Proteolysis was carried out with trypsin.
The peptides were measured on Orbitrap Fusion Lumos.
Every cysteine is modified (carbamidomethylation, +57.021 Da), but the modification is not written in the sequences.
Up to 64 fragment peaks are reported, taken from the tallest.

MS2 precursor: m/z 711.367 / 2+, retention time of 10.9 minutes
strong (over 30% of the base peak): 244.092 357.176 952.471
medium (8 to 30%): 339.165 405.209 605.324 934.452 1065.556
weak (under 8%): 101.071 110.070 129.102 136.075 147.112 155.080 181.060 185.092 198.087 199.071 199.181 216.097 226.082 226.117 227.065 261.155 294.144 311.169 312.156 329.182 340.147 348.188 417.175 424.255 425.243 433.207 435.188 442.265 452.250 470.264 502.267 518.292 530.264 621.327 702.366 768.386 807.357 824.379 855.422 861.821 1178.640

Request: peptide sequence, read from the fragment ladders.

With a charge of 2+, the precursor at m/z 711.367 amounts to 1420.719 Da as a neutral molecule.

With water plus a proton (19.018) as the starting point, the y ladder from the C-terminus reads:
y1 147.112: +128.094 = K
y2 261.155: +114.043 = N
y3 348.188: +87.033 = S
y4 405.209: +57.021 = G
y5 518.292: +113.083 = L/I
y6 605.324: +87.032 = S
y7 768.386: +163.062 = Y
y8 855.422: +87.036 = S
y9 952.471: +97.049 = P
y10 1065.556: +113.085 = L/I
y11 1178.640: +113.084 = L/I
Intact peptide (MH+) less the final y ion: 243.09 = a gap, perhaps D + Q, or E + N, or G + W

With a proton (1.007) as the starting point, the b ladder from the N-terminus reads:
b2 244.092: +243.085 = a gap, perhaps D + Q, or E + N, or G + W
b3 357.176: +113.084 = L/I
b4 470.264: +113.088 = L/I

Result: {243.085}LLPSYSLGSNK, incomplete where a mass is shown. L stands for leucine or isoleucine, which have the same mass.

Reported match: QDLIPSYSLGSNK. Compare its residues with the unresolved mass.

The gap of 243.085 is QD, calculated 243.086.
The whole peptide comes to 1420.720 Da, against 1420.719 measured.

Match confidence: 99%
Annotated peaks:
952.47 y9
357.18 b3
244.09 b2
339.17 b3-H2O
405.21 y4
934.45 y9-H2O
1065.56 y10
605.32 y6
226.08 b2-H2O
855.42 y8
452.25 b4-H2O
340.15 b3-NH3
227.07 b2-NH3
518.29 y5
768.39 y7
348.19 y3
129.10 y1-H2O
329.18 a3
470.26 b4
216.10 a2
1178.64 y11
442.27 a4
435.19 internal-PSYS
702.37 precursor-H2O^2
101.07 a1
185.09 internal-PS
147.11 y1
261.16 y2
136.08 immonium Y